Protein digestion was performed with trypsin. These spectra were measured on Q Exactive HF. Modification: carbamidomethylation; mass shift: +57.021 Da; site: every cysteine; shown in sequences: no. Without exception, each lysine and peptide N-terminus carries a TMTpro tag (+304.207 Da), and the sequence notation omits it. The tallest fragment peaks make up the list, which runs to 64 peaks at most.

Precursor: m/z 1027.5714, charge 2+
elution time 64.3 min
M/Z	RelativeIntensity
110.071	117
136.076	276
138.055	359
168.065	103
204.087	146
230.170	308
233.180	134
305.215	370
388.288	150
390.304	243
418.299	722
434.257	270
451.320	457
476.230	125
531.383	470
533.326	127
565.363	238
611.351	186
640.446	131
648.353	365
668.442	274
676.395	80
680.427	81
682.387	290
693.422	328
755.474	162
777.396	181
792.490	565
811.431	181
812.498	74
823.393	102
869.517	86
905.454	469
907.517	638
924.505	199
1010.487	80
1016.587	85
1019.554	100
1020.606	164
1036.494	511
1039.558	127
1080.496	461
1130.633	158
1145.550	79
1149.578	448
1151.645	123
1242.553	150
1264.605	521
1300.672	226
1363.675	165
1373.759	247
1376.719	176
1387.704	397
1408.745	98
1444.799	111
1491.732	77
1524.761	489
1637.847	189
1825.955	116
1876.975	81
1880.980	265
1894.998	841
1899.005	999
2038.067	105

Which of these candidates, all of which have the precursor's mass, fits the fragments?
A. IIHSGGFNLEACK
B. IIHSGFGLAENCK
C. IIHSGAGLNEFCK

A
The counts of b and y ions that match are 12 for A, 8 for B and 7 for C.

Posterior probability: 99%
Peak labels:
H immonium: 110.071
cleaved tag: 305.215
a1: 390.304
b1: 418.299
y1: 451.320
b2: 531.383
y2: 611.351
a3: 640.446
b3: 668.442
y3: 682.387
b4: 755.474
y4: 811.431
b5: 812.498
b6: 869.517
b7: 1016.587
b8: 1130.633